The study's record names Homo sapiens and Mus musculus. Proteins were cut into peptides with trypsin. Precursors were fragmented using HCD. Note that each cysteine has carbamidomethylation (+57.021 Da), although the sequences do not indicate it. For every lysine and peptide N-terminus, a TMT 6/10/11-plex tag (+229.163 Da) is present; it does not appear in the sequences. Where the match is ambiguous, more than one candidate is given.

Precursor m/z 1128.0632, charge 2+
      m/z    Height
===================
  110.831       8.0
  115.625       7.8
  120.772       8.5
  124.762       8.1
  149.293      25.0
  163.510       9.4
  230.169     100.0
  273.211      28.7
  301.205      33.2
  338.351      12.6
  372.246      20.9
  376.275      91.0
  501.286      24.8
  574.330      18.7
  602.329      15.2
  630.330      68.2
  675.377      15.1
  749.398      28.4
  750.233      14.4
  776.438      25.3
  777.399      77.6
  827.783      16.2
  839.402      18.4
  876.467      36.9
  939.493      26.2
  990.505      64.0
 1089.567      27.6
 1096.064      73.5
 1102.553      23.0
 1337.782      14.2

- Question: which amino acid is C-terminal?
  Lysine, written K.

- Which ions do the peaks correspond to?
  y1 +K 376.275
b1 +A 301.205
b2 +A 372.246
b3 +E 501.286
b4 +E 630.330
b5 +F 777.399
b6 +V 876.467
b7 +N 990.505
b8 +V 1089.567
y5-CH4SO 776.438
y6-CH4SO 939.493
y7-CH4SO 1102.553
a1 273.211
a4 602.329
a5 749.398
precursor-CH4SO^2 1096.064
cleaved tag 230.169

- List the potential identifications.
  AAEEFVNVYYTTM(ox)DK (strong, 90%)

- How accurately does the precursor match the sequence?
  The computed m/z is 1128.0689; the error is therefore -5.1 ppm.

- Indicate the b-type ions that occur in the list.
  b1, b2, b3, b4, b5, b6, b7 and b8.

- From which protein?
  NTF2-related export protein 1 (NXT1, Q9UKK6, Homo sapiens), residues 16 to 30; number of other genes with the same peptide: 1.